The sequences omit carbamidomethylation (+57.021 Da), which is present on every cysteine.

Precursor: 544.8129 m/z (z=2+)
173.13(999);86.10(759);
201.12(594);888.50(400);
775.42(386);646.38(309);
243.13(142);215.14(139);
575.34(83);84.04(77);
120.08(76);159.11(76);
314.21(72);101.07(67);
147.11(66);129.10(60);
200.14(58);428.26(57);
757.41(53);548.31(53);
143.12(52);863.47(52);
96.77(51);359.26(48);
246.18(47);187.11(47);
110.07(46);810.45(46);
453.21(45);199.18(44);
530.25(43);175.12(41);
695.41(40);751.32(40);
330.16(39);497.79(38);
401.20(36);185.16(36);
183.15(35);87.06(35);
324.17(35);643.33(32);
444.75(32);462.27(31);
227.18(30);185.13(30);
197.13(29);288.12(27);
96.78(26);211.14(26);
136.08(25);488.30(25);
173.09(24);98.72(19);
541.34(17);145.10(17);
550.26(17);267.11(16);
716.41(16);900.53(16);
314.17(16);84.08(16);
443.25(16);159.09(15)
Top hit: SLLEASELVK [99%]
Theoretical neutral mass: 1087.6125 Da
Matched intensity: 76%
Bond coverage: 8 of 9
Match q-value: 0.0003
Stretches of unproven order: S1-L2
Ions assigned:
173.13(999) <a2>;86.10(759) <imm L/I>;
201.12(594) <b2>;888.50(400) <y8>;
775.42(386) <y7>;646.38(309) <y6>;
243.13(142) <LE internal>;215.14(139) <LE-CO internal>;
575.34(83) <y5>;84.04(77) <imm E-H2O>;
120.08(76) <none>;159.11(76) <none>;
314.21(72) <b3>;101.07(67) <none>;
147.11(66) <y1>;129.10(60) <y1-H2O>;
200.14(58) <none>;428.26(57) <none>;
757.41(53) <y7-H2O>;548.31(53) <none>;
143.12(52) <none>;863.47(52) <none>;
96.77(51) <none>;359.26(48) <y3>;
246.18(47) <y2>;187.11(47) <none>;
110.07(46) <none>;810.45(46) <none>;
453.21(45) <none>;199.18(44) <LL-CO internal>;
530.25(43) <none>;175.12(41) <none>;
695.41(40) <none>;751.32(40) <none>;
330.16(39) <SEL internal>;497.79(38) <none>;
401.20(36) <LEAS internal>;185.16(36) <none>;
183.15(35) <none>;87.06(35) <none>;
324.17(35) <none>;643.33(32) <none>;
444.75(32) <y8 2+>;462.27(31) <none>;
227.18(30) <LL internal>;185.13(30) <none>;
197.13(29) <none>;288.12(27) <EAS internal>;
96.78(26) <none>;211.14(26) <none>;
136.08(25) <none>;488.30(25) <y4>;
173.09(24) <none>;98.72(19) <none>;
541.34(17) <none>;145.10(17) <none>;
550.26(17) <none>;267.11(16) <none>;
716.41(16) <none>;900.53(16) <none>;
314.17(16) <LEA internal>;84.08(16) <imm K-NH3>;
443.25(16) <b4>;159.09(15) <none>

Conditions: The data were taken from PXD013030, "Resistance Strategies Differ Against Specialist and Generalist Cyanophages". Conditions of this sample: organism: Synechococcus; treatment: cyanophage infection. Digestion enzyme: trypsin. Precursors were fragmented using HCD; instrument: Q Exactive.